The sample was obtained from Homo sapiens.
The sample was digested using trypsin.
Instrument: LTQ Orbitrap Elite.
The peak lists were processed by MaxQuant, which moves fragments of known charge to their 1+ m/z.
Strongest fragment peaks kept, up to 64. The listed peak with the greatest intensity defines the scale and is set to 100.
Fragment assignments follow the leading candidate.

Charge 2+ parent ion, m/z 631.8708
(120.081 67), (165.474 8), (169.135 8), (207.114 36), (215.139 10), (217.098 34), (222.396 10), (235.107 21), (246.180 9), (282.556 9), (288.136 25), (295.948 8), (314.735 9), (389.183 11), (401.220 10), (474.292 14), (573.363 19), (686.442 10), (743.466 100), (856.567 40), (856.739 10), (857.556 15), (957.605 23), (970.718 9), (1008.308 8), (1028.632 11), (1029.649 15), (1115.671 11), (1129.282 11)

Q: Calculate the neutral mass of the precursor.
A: From (m/z − 1.00728) × 2 we get 1261.727 Da.

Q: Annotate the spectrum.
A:
743.466	y7
120.081	immonium F
207.114	a2
217.098	b2-H2O
288.136	b3-H2O
957.605	y9
235.107	b2
573.363	y5
474.292	y4
1115.671	y11
1028.632	y10
389.183	b4-H2O
215.139	int. TL
686.442	y6
246.180	y2

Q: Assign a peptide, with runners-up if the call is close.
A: FSATLGLVDIVK [high, 99%]

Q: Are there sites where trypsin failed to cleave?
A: None were missed.

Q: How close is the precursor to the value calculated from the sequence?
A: Error in ppm: -0.9 (calculated m/z 631.8714).